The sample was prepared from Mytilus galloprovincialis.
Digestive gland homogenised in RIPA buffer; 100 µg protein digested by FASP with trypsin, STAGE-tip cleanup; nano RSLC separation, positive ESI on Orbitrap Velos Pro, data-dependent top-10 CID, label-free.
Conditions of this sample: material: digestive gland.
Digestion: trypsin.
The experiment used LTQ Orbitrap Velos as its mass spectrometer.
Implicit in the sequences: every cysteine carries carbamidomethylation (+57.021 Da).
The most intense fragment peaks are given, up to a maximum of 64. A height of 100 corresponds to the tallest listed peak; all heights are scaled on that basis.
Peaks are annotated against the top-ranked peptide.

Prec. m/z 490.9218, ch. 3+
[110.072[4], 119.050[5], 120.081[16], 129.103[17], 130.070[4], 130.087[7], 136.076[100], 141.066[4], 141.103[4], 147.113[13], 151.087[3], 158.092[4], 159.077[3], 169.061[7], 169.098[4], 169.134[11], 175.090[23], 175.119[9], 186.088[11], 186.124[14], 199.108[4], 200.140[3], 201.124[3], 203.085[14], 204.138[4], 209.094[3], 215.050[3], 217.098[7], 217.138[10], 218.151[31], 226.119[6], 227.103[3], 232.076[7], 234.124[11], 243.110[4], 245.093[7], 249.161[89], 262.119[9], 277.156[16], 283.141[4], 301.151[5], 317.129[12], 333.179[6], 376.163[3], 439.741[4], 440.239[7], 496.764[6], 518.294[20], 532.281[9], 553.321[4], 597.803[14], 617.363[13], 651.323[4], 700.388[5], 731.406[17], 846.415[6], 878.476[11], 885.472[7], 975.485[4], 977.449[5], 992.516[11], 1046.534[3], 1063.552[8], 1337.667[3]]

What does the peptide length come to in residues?
13 residues long.

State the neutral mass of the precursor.
From (m/z − 1.00728) × 3 we get 1469.744 Da.

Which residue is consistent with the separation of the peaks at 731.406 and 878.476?
It works out to 147.070, which fits phenylalanine (F) (residue mass 147.068).

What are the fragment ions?
y1 +K = 147.113, y2 +A = 218.151, y3 +D = 333.179, y5 +GK = 518.294, y6 +V = 617.363, y7 +N = 731.406, y8 +F = 878.476, y8(2+) = 439.741, y9 +N = 992.516, y9(2+) = 496.764, y10 +A = 1063.552, y10(2+) = 532.281, y11(2+) +M = 597.803, b2 +YI = 277.156, y1-18 = 129.103, y1-17 = 130.087, y2-18 = 200.140, y2-17 = 201.124, y9-17 = 975.485, y10-17 = 1046.534, a2 = 249.161, AN-28 internal = 158.092, MA-28 internal = 175.090, AN internal = 186.088, GK internal = 186.124, MA internal = 203.085, NF-28 internal = 234.124, NF internal = 262.119, GKD internal = 301.151, MAN internal = 317.129, NFN internal = 376.163, Imm-F = 120.081, Imm-Y = 136.076

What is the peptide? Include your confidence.
1) YIMANFNVGKDAK | very high, 99%

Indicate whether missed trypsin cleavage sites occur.
Missed cleavage count: 1; located after K10.